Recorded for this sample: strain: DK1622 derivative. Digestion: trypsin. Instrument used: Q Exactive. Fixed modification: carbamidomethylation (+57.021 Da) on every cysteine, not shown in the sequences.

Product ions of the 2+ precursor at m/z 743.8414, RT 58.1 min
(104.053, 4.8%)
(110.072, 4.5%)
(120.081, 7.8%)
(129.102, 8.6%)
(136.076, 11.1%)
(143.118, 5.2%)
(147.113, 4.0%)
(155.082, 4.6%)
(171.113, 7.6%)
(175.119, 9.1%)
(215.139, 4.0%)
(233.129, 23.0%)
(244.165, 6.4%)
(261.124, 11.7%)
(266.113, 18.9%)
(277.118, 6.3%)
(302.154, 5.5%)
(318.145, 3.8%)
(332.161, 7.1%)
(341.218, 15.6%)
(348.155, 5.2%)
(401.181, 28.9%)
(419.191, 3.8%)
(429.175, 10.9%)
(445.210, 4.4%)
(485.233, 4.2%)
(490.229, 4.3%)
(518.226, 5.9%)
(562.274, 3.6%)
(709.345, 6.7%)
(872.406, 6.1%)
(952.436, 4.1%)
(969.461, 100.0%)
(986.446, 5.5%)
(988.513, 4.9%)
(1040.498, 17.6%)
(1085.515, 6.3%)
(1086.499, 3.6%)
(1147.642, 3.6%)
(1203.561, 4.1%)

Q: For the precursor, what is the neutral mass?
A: 1485.668 Da, the result of (m/z minus 1.00728) times 2.

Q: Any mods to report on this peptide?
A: Nope.

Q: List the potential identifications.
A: {"EGPYAPYFQMQR": "near certain, 99%"}

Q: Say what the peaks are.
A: 969.46 (y7), 233.13 (int(PY-CO)), 266.11 (b3-H2O), 1040.50 (y8), 261.12 (int(PY)), 136.08 (Y immonium), 429.18 (b4-H2O), 175.12 (y1), 120.08 (F immonium), 332.16 (int(PYA)), 709.35 (y5), 872.41 (y6), 518.23 (b5), 104.05 (M immonium), 155.08 (int(GP)), 490.23 (a5), 485.23 (y7 2+), 952.44 (y7-NH3), 1203.56 (y9), 318.15 (int(GPY)), 562.27 (y4)

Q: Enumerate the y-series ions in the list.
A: y1, y4, y5, y6, y7, y8 and y9.

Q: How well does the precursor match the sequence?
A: Calc. m/z 743.8428, error -1.9 ppm.

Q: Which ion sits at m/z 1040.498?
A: The signal at m/z 1040.498 corresponds to y8, namely the last 8 residues (APYFQMQR), charge 1+.